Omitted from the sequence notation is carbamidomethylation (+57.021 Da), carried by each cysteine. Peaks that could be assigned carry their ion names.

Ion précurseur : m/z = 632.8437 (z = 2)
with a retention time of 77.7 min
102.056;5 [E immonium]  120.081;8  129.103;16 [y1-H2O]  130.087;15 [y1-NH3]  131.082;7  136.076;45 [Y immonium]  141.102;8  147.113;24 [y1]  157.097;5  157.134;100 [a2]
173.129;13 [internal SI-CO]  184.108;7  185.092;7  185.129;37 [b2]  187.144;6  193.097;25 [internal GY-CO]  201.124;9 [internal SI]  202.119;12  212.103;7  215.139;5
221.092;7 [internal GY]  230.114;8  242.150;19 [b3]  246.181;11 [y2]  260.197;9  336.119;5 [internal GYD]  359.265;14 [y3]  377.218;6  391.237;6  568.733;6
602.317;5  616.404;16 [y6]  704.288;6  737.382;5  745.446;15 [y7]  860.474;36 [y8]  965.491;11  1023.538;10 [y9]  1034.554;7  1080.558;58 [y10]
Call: ALGYDEGSIIVK
Chance of being right: 99%
Modified residues: none | Formula: C57H93N13O19 | Calculated mass: 1263.6711 Da | Precursor error: +1.4 ppm | Bond coverage: 8 of 11 | Protein's organism: Homo sapiens | Order not shown by the fragments: A1-L2, G7-I9

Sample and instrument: Origin (species): Homo sapiens. The sample: material: saliva; clinical group: healthy; fraction: 4. Fragmentation | HCD.